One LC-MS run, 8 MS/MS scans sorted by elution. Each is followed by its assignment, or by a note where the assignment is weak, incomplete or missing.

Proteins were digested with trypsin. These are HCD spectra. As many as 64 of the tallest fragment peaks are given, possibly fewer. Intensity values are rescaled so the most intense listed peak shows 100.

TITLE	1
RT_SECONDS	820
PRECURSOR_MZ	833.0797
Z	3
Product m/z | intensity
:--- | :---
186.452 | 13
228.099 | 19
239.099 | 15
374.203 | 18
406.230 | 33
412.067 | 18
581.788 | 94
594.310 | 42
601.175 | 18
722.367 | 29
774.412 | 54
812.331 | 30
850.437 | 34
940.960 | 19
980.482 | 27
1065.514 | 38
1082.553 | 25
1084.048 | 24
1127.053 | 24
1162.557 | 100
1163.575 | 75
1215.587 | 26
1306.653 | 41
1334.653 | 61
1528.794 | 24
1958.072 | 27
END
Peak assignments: [(228.099, "b3-H2O"), (406.230, "y4"), (581.788, "y11^2"), (594.310, "y6"), (722.367, "y7"), (774.412, "b8"), (1065.514, "y10"), (1082.553, "y21^2"), (1215.587, "b13-H2O"), (1306.653, "a14"), (1334.653, "b14")]
Best hit: ASSSTALRPSTSSTPSQQQSTSTAK isolated at M+1, 0.90

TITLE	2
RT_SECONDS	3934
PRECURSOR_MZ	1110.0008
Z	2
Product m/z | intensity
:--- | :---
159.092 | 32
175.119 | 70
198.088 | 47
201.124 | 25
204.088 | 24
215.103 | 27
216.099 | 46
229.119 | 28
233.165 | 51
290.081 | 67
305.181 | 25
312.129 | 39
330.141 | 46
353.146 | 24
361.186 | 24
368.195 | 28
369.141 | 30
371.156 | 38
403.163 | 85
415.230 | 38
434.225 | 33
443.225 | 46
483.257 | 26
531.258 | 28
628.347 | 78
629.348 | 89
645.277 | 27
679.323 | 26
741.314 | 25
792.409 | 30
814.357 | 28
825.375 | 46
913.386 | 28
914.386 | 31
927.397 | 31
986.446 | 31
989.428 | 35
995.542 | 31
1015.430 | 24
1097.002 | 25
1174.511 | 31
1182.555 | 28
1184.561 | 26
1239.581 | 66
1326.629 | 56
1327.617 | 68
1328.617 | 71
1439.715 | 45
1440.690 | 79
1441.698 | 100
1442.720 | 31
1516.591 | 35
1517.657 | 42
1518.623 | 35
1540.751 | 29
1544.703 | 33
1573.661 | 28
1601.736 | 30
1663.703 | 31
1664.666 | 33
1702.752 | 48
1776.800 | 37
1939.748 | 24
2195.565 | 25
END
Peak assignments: [(175.119, "y1"), (290.081, "b2"), (403.163, "b3"), (434.225, "y3"), (825.375, "y6"), (1174.511, "y9"), (1544.703, "y12"), (1601.736, "y13"), (1702.752, "y14")]
Best hit: C[Carbamidomethyl]ELITGELQAYDMPYVC[Carbamidomethyl]R isolated at M+1, 0.99

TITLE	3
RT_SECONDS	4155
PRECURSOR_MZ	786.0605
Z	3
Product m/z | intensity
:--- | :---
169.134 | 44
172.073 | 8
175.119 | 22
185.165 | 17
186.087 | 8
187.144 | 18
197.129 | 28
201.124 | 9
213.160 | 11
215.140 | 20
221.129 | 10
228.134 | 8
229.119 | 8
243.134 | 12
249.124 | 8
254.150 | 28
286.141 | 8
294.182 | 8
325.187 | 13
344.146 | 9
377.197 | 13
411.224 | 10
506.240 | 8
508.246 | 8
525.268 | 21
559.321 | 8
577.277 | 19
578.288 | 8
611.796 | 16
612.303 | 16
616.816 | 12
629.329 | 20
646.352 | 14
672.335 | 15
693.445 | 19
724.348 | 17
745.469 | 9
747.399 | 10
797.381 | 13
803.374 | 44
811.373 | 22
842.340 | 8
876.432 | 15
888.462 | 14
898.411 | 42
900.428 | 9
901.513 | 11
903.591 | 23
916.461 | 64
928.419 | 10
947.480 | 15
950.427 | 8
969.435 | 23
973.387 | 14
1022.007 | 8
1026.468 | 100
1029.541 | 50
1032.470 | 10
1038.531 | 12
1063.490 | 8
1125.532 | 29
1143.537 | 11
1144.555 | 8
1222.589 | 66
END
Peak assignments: [(187.144, "a2"), (197.129, "b2-H2O"), (215.140, "b2"), (559.321, "y5"), (629.329, "y6-NH3"), (646.352, "y6"), (747.399, "y7"), (876.432, "y8"), (947.480, "y9"), (1032.470, "b9")]
Best hit: TLEQGC[Carbamidomethyl]ETIVYLAETSGNQLK isolated at M+2, 0.90

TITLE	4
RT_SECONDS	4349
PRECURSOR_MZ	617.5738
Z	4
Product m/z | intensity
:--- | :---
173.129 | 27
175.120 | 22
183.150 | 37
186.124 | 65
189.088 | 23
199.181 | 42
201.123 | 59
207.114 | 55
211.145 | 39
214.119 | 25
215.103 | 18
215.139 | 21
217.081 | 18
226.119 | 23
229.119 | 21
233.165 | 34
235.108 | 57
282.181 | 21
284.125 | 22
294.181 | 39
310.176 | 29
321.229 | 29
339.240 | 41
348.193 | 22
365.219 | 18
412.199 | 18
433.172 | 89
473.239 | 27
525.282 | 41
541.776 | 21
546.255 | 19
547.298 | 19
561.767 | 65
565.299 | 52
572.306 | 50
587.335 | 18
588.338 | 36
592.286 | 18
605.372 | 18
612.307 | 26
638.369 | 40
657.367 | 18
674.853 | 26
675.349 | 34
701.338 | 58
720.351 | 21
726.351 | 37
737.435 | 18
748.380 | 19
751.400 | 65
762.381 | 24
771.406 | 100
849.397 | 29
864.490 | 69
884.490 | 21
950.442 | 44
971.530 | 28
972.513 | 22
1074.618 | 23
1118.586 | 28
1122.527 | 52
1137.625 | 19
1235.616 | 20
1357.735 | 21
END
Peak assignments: [(294.181, "y2"), (321.229, "b3-H2O"), (339.240, "b3"), (348.193, "int ISF"), (365.219, "int PLPG"), (433.172, "int PGYD"), (546.255, "int PGYDI"), (561.767, "y10^2"), (638.369, "b6-H2O"), (674.853, "y12^2"), (726.351, "y6"), (748.380, "y13^2"), (771.406, "b7"), (884.490, "b8"), (950.442, "y8"), (971.530, "b9"), (1118.586, "b10"), (1122.527, "y10"), (1235.616, "y11")]
Best hit: KPLPGYDISFLITASHTEAMFK isolated at M+1, 0.90

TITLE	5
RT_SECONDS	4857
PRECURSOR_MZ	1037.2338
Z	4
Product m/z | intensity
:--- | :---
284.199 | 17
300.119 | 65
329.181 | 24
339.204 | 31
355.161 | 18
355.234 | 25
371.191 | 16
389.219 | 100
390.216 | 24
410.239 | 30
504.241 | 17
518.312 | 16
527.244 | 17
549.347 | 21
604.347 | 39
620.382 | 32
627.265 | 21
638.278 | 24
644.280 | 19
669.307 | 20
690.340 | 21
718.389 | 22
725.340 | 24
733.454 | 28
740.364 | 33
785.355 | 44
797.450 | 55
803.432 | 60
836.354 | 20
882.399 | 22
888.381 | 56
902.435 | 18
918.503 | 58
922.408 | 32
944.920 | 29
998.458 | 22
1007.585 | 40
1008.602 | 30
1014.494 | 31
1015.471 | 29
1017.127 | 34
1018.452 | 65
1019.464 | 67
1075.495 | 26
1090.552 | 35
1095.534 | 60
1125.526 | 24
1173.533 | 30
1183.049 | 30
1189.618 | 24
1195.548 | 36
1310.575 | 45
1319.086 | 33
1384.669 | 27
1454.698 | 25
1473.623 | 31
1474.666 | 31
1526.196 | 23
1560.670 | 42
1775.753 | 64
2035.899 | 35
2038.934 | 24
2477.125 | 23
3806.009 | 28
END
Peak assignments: [(300.119, "int PSD"), (329.181, "int QIS"), (355.234, "int IQI"), (389.219, "b3"), (638.278, "y5"), (785.355, "y6"), (803.432, "b7"), (836.354, "y14-NH3^2"), (888.381, "y15^2"), (922.408, "y7"), (944.920, "y16^2"), (1017.127, "y27^3"), (1018.452, "y17^2"), (1095.534, "b9"), (1173.533, "y20-H2O^2"), (1195.548, "y10"), (1310.575, "y11"), (1319.086, "y23^2"), (1473.623, "y12"), (1560.670, "y13"), (1775.753, "y15"), (2035.899, "y17")]
Best hit: FIQISDVYEPSDLGSESQIFISQSYDATTHFETTC[Carbamidomethyl]K isolated at M+2, 0.90

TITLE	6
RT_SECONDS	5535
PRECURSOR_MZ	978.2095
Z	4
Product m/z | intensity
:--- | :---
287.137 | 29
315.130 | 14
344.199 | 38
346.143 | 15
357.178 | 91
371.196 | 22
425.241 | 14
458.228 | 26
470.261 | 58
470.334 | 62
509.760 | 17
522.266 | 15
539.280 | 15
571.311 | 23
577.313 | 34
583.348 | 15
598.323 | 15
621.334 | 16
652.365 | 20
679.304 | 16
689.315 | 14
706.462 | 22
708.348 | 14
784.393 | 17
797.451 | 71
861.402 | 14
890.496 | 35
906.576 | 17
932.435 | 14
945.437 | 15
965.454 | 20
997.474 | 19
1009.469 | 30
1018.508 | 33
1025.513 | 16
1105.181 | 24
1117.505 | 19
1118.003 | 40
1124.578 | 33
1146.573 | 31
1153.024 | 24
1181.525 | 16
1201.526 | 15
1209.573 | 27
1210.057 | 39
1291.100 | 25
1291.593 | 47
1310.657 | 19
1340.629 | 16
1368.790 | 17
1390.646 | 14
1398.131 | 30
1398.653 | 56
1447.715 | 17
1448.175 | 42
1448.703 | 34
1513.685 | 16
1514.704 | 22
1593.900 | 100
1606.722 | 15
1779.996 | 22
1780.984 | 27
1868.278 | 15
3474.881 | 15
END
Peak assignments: [(287.137, "int TNA"), (315.130, "int ADQ"), (346.143, "int MVD"), (357.178, "b4"), (458.228, "int DQLT"), (509.760, "y8^2"), (522.266, "y4"), (598.323, "b6"), (621.334, "y5"), (784.393, "y6"), (932.435, "y23^3"), (945.437, "y15^2"), (965.454, "y24^3"), (997.474, "b10-H2O"), (1018.508, "y8"), (1117.505, "y18^2"), (1118.003, "y18^2+i"), (1146.573, "y9"), (1153.024, "y19^2"), (1209.573, "y20^2"), (1291.100, "y21^2"), (1291.593, "y21^2+i"), (1310.657, "b13-H2O"), (1340.629, "y22^2"), (1398.131, "y23^2")]
Best hit: GLADQLTNAMVDVYLASQEHFTQDDQPHYVYSPR isolated at M+1, 0.25; or GLADQLTNAMVDVYLASQEHFTQ[Deamidated]DDQPHYVYSPR, 0.20; or GLADQLTN[Deamidated]AMVDVYLASQEHFTQDDQPHYVYSPR, 0.10; or GLADQLTNAMVDVYLASQ[Deamidated]EHFTQDDQPHYVYSPR, 0.10

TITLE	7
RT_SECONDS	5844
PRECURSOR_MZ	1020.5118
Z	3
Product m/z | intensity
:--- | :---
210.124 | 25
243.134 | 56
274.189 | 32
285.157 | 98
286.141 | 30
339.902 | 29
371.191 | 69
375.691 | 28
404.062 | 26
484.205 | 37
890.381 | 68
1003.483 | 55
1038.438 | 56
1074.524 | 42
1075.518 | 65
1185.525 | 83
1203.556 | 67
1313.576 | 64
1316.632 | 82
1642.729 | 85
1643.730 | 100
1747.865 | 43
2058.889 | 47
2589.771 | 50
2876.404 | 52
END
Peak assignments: [(243.134, "b2"), (274.189, "y2"), (371.191, "b3"), (890.381, "y7"), (1003.483, "y8"), (1074.524, "y9"), (1075.518, "y9+i"), (1185.525, "y10-H2O"), (1203.556, "y10"), (1316.632, "y11")]
Best hit: LEQVASDNSIGTLAENVIEALNEDEEVR isolated at M+2, 0.85

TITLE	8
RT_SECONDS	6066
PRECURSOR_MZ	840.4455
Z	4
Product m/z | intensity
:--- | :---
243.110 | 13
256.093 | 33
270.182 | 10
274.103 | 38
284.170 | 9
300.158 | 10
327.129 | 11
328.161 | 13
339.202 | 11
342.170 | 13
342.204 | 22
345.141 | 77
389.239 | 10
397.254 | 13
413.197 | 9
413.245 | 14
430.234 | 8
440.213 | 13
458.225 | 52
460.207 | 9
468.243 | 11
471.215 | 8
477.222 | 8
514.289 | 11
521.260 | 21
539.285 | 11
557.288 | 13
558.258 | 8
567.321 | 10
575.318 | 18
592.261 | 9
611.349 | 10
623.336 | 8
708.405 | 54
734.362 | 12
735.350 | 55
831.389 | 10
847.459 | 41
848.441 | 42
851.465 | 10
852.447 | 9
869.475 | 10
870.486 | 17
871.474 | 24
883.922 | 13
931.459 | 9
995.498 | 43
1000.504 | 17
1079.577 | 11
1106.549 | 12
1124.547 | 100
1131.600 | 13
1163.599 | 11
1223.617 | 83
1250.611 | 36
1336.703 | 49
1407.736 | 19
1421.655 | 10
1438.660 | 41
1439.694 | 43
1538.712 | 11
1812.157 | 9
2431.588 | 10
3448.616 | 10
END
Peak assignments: [(270.182, "int IGV"), (284.170, "y2"), (300.158, "int EIG"), (328.161, "int NNV"), (342.204, "b3"), (397.254, "y3"), (413.245, "b4"), (514.289, "b5"), (611.349, "y5"), (708.405, "y6"), (851.465, "b8-H2O"), (852.447, "b8-NH3"), (869.475, "b8"), (870.486, "b8+i"), (871.474, "y7"), (931.459, "y16-NH3^2"), (1000.504, "y8"), (1079.577, "b10-H2O"), (1250.611, "y10"), (1421.655, "y12-NH3"), (1438.660, "y12")]
Best hit: DLLATLNQVEIGVLINNVGMSYEYPDVLHK isolated at M+1, 0.70; or DLLATLNQVEIGVLIN[Deamidated]NVGMSYEYPDVLHK, 0.10; or DLLATLNQVEIGVLINN[Deamidated]VGMSYEYPDVLHK, 0.05
The extra dalton could be deamidation or an isotope peak.